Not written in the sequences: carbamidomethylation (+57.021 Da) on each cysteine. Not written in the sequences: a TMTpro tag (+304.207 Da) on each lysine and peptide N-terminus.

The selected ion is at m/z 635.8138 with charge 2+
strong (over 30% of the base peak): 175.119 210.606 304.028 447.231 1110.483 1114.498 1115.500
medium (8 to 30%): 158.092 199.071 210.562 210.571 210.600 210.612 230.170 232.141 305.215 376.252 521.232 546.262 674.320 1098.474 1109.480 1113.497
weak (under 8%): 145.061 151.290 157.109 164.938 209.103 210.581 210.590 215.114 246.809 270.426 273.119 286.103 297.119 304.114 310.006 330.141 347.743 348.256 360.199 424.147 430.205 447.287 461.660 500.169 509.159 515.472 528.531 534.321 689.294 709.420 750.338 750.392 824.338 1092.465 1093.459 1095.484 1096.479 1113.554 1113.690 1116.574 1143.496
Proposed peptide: AASSESSGDR
Confidence in the match: 0.98
Theoretical neutral mass: 1269.6122 Da
Mass error: +0.7 ppm
Intensity explained: 29%
Backbone bonds with an ion: 5 of 9
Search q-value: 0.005
Protein's organism: Rattus norvegicus
Order not fixed by the main ion series: S4-E5, S6-D9
Fragment assignments: 157.109 is y(1)-H2O | 158.092 is y(1)-NH3 | 175.119 is y(1) | 273.119 is y(2)-NH3 | 286.103 is int(SSE-H2O) | 304.114 is int(SSE) | 305.215 is cleaved tag | 330.141 is y(3)-NH3 | 348.256 is a(1) | 376.252 is b(1) | 447.287 is b(2) | 521.232 is y(5) | 534.321 is b(3) | 750.392 is b(5) | 824.338 is y(8)

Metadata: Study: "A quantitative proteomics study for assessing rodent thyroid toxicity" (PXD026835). The origin of the sample is Rattus norvegicus. Sample conditions: strain: Wistar (RjHan:WI), male; material: liver; fraction: 2. Protease: trypsin. Acquisition: HCD on Q Exactive HF.